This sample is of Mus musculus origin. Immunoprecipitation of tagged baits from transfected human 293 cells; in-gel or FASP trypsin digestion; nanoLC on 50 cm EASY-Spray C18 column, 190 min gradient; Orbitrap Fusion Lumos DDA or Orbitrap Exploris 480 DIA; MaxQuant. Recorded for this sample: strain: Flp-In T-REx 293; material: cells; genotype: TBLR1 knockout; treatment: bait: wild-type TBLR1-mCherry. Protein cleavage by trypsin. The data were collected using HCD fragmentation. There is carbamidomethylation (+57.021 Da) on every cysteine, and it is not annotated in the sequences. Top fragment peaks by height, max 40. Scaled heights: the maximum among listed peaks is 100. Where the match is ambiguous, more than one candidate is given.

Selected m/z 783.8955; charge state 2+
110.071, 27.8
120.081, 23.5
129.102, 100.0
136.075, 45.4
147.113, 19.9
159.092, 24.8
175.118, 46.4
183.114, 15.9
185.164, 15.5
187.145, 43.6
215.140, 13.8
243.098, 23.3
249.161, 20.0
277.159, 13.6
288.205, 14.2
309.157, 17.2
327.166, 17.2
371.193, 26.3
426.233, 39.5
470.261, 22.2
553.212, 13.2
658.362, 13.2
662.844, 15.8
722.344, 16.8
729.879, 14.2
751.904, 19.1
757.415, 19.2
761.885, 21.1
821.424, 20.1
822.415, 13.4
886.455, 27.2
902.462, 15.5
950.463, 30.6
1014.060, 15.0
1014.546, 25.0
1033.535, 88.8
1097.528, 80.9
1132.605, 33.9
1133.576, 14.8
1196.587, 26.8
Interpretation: (+26.02)-TDKVFEVM(+15.99)LATDR
Match probability: 0.80
Precursor neutral mass: 1565.776 Da
Fragment annotation:
120.081: Imm-F
175.118: y1
243.098: b2
371.193: b3
470.261: b4
662.844: y11²⁺
722.344: y6
757.415: y7-CH4SO
821.424: y7
950.463: y8
1033.535: y9-CH4SO
1097.528: y9
1132.605: y10-CH4SO
1196.587: y10